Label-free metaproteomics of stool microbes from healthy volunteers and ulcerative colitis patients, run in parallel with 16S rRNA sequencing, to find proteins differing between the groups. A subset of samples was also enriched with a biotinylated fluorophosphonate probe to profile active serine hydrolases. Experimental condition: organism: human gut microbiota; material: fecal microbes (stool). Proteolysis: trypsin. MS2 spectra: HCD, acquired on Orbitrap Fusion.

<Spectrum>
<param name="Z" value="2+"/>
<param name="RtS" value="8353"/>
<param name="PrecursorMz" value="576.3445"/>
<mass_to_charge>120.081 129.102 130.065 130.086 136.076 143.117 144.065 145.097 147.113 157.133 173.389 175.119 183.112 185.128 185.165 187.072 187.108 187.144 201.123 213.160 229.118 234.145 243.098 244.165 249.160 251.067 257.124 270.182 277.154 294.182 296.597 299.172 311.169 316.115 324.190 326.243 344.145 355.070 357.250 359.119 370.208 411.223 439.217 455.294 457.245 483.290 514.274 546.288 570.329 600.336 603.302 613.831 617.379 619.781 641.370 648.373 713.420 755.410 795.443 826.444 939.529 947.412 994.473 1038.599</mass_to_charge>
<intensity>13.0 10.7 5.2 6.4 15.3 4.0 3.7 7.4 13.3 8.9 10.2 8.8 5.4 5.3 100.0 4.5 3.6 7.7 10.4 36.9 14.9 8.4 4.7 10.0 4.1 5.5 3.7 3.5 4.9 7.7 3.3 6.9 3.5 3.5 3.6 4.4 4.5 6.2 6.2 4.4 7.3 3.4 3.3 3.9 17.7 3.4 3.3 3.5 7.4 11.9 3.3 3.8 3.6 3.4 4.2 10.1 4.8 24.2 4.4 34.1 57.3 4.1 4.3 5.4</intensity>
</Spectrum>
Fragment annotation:
120.081 → F immonium
129.102 → y1-H2O+
130.086 → y1-NH3+
136.076 → Y immonium
147.113 → y1+
157.133 → internal-LA-CO
185.128 → internal-LA
185.165 → a2+
213.160 → b2+
257.124 → internal-ANA
277.154 → y2-NH3+
294.182 → y2+
299.172 → internal-LAN
326.243 → b3+
370.208 → internal-LANA
457.245 → y3+
570.329 → y4+
641.370 → y5+
755.410 → y6+
826.444 → y7+
939.529 → y8+
Call: VLLANALYFK, 0.99
Modified residues: none; Precursor mass error: -0.5 ppm; Explained intensity: 62%; Measured neutral mass: 1150.674 Da